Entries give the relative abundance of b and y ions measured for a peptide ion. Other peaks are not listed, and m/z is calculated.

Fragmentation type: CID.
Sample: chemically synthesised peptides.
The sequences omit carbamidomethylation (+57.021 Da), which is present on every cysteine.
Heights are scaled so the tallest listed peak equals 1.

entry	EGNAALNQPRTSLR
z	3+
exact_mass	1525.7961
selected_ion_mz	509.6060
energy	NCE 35
Product m/z | abundance | annotation
:--- | :--- | :---
175.119 | 0.01 | y(1)
187.071 | 0.01 | b(2)
188.121 | 0.01 | y(3)(2+)
288.203 | 0.01 | y(2)
301.114 | 0.01 | b(3)
316.696 | 0.01 | y(5)(2+)
365.222 | 0.12 | y(6)(2+)
372.151 | 0.02 | b(4)
375.235 | 0.01 | y(3)
429.251 | 0.07 | y(7)(2+)
443.188 | 0.01 | b(5)
476.283 | 0.01 | y(4)
486.273 | 0.48 | y(8)(2+)
526.268 | 0.01 | b(10)(2+)
542.815 | 1.00 | y(9)(2+)
556.273 | 0.01 | b(6)
578.333 | 0.36 | y(10)(2+)
613.852 | 0.12 | y(11)(2+)
620.307 | 0.01 | b(12)(2+)
632.384 | 0.01 | y(5)
670.873 | 0.04 | y(12)(2+)
676.849 | 0.01 | b(13)(2+)
699.384 | 0.01 | y(13)(2+)
729.437 | 0.01 | y(6)
798.374 | 0.01 | b(8)
//

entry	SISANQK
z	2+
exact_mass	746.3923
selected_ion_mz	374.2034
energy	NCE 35
Product m/z | abundance | annotation
:--- | :--- | :---
147.113 | 0.03 | y(1)
201.123 | 0.28 | b(2)
274.145 | 0.01 | y(5)(2+)
275.171 | 0.01 | y(2)
288.155 | 0.02 | b(3)
330.687 | 0.01 | y(6)(2+)
359.193 | 0.01 | b(4)
389.214 | 0.02 | y(3)
460.251 | 0.03 | y(4)
473.235 | 0.01 | b(5)
547.283 | 1.00 | y(5)
601.294 | 0.01 | b(6)
660.367 | 0.01 | y(6)
//

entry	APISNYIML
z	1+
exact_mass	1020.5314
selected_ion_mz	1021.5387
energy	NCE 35
Product m/z | abundance | annotation
:--- | :--- | :---
369.213 | 0.01 | b(4)
376.226 | 0.01 | y(3)
483.256 | 0.05 | b(5)
539.290 | 0.01 | y(4)
646.320 | 0.35 | b(6)
653.333 | 0.03 | y(5)
740.365 | 0.03 | y(6)
759.404 | 0.63 | b(7)
853.449 | 0.01 | y(7)
890.444 | 1.00 | b(8)
950.502 | 0.03 | y(8)
//

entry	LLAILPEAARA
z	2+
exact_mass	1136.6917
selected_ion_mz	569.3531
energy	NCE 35
Product m/z | abundance | annotation
:--- | :--- | :---
227.175 | 0.11 | b(2)
246.156 | 0.01 | y(2)
298.213 | 0.17 | b(3)
307.666 | 0.01 | y(6)(2+)
317.193 | 0.01 | y(3)
364.208 | 0.01 | y(7)(2+)
388.230 | 0.01 | y(4)
411.297 | 0.34 | b(4)
420.751 | 0.01 | y(8)(2+)
456.269 | 0.03 | y(9)(2+)
512.811 | 0.01 | y(10)(2+)
517.273 | 0.01 | y(5)
524.381 | 0.57 | b(5)
614.326 | 1.00 | y(6)
621.433 | 0.01 | b(6)
727.410 | 0.38 | y(7)
750.476 | 0.01 | b(7)
821.513 | 0.01 | b(8)
840.494 | 0.10 | y(8)
892.550 | 0.01 | b(9)
911.531 | 0.21 | y(9)
1024.615 | 0.01 | y(10)
//

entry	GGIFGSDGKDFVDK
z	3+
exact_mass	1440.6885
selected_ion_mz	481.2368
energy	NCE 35
Product m/z | abundance | annotation
:--- | :--- | :---
147.113 | 0.01 | y(1)
228.134 | 0.07 | b(3)
254.642 | 0.01 | y(4)(2+)
262.140 | 0.01 | y(2)
312.155 | 0.01 | y(5)(2+)
361.208 | 0.01 | y(3)
375.203 | 0.05 | b(4)
376.203 | 0.01 | y(6)(2+)
404.714 | 0.02 | y(7)(2+)
410.203 | 0.01 | b(9)(2+)
432.224 | 0.01 | b(5)
462.227 | 0.02 | y(8)(2+)
467.717 | 0.01 | b(10)(2+)
505.743 | 0.02 | y(9)(2+)
508.277 | 0.01 | y(4)
519.256 | 0.01 | b(6)
534.254 | 0.37 | y(10)(2+)
590.785 | 0.01 | b(12)(2+)
607.788 | 1.00 | y(11)(2+)
623.304 | 0.01 | y(5)
634.283 | 0.01 | b(7)
648.299 | 0.01 | b(13)(2+)
664.330 | 0.04 | y(12)(2+)
808.420 | 0.01 | y(7)
819.400 | 0.01 | b(9)
934.427 | 0.01 | b(10)
//